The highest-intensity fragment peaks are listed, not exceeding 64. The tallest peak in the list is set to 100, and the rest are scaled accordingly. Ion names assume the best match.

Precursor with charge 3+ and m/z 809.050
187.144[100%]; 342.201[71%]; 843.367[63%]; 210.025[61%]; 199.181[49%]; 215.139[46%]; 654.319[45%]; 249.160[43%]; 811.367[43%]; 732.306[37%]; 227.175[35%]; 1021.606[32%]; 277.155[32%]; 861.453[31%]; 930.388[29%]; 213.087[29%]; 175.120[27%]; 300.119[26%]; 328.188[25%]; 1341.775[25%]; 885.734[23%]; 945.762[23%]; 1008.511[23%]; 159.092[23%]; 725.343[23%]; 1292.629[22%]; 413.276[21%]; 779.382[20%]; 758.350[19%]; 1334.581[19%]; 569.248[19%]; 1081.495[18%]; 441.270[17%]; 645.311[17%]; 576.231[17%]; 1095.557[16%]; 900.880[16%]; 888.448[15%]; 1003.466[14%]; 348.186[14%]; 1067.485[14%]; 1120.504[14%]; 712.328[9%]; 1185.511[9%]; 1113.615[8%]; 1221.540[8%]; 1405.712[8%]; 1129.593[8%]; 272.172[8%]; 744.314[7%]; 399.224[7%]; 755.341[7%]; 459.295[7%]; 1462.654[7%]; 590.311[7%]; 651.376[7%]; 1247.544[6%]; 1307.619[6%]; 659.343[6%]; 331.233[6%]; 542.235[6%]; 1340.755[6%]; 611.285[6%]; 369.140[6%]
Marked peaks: 342.201: b3, 843.367: y15^2, 199.181: a2, 811.367: y15-64^2, 227.175: b2, 930.388: y8, 175.120: y1, 328.188: int LDV, 413.276: a4, 758.350: y6, 441.270: b4, 900.880: y16^2, 744.314: y13^2, 399.224: int DVLA
Candidate sequences:
  ILDVLADPTM[Oxidation]ATTHGDYTTMSR (confidence 90%)
Elemental formula: C102H165N27O37S2
Calculated monoisotopic mass: 2424.1301 Da
Explained intensity: 30%
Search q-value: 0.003
Taxon: Salmo salar
Observed mass: 2424.128 Da
Residues the ladder does not order: L5-A6, P8-T9, M10-H14, G15-D16, Y17-S21

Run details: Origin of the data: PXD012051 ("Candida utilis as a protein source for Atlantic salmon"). In terms of species, the sample is from Salmo salar. Recorded for this sample: material: blood plasma. Peptides were generated by digestion with trypsin. MS/MS acquired on Q Exactive.